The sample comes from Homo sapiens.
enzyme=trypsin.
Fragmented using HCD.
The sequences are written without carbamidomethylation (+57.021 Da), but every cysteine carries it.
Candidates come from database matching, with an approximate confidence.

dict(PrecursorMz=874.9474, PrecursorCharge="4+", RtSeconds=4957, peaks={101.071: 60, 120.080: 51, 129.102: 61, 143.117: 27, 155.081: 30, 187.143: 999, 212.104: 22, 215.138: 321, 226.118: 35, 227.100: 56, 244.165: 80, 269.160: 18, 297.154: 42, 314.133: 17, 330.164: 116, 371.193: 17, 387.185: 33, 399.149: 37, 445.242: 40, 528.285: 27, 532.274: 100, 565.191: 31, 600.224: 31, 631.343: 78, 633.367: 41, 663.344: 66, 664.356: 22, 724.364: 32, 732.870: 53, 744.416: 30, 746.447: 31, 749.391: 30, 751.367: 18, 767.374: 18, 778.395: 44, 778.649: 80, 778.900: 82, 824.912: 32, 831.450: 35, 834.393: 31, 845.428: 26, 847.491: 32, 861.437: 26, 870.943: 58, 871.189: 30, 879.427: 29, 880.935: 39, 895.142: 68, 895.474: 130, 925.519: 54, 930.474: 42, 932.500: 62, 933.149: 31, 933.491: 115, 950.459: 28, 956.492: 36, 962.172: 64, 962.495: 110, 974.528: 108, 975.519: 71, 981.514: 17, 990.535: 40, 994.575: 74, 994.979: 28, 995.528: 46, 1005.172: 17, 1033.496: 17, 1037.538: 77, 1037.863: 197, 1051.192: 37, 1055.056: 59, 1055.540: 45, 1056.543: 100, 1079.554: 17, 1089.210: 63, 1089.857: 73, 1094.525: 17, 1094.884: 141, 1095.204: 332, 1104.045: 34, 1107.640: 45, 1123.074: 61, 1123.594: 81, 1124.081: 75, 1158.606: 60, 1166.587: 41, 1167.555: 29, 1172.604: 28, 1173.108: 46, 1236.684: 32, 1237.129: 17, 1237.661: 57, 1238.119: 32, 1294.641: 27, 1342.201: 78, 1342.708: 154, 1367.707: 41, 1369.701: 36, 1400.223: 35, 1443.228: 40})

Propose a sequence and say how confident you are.
TLDGPESNPLEVHEEPLSGKMEIFTLFNKPK
Conf.: 99%
Lower-ranked matches: none in contention

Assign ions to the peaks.
y2 at 244.165, y5 at 633.367, y6 at 746.447, y7 at 847.491, y8 at 994.575, y9 at 1107.640, y10 at 1236.684, y11 at 1367.707, y16^2 at 925.519, y19^2 at 1123.074, y20^2 at 1172.604, y21^2 at 1237.129, y23^2 at 1342.201, y23^3 at 895.142, y24^3 at 933.149, y25^3 at 962.172, y26^3 at 1005.172, y27^3 at 1037.538, y28^3 at 1056.543, y29^3 at 1094.884, b2 at 215.138, b3 at 330.164, b4 at 387.185, y1-18 at 129.102, y17-17^2 at 981.514, a2 at 187.143, internal-PES at 314.133, internal-DGPE at 399.149, immonium F at 120.080, y23^3 M+1 at 895.474, y20^2 M+1 at 1173.108, y23^2 M+1 at 1342.708

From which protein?
Raftlin (RFTN1, Q14699), residues 257 to 287.

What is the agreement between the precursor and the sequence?
Using the theoretical m/z of 874.9472, one obtains an error of +0.3 ppm.